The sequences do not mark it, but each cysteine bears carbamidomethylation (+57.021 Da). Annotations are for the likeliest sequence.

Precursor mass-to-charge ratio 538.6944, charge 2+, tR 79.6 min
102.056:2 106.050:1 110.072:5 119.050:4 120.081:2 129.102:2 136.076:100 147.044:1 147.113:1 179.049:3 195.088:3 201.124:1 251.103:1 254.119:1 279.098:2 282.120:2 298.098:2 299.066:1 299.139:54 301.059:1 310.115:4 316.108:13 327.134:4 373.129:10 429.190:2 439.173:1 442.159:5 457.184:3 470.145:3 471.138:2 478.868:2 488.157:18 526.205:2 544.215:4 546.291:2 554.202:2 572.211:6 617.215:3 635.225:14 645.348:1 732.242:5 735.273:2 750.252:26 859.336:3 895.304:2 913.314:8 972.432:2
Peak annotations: 136.076 [Imm-Y], 299.139 [a2+], 750.252 [y6+], 488.157 [y4+], 635.225 [y5+], 316.108 [y2+], 373.129 [y3+], 913.314 [y7+], 442.159 [b3+], 732.242 [y6-H2O+], 110.072 [Imm-H], 327.134 [b2+], 310.115 [int(DGH)], 195.088 [int(GH)], 457.184 [int(FDGH)], 179.049 [y1+], 470.145 [y4-H2O+], 617.215 [y5-H2O+], 120.081 [Imm-F], 279.098 [int(YD)], 298.098 [y2-H2O+], 895.304 [y7-H2O+], 251.103 [int(YD-CO)]
Candidate: YYDFDGHC
Probability: 0.99
Mass error: +3.4 ppm; Matched intensity: 85%; Cleavages seen: 7 of 7; Protein's organism: Homo sapiens; Order not fixed by the main ion series: none

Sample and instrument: The sample was prepared from Homo sapiens. Experimental condition: material: colorectal tissue, microdissected cells (FFPE); clinical group: normal mucosa. MS2 fragmentation method: HCD.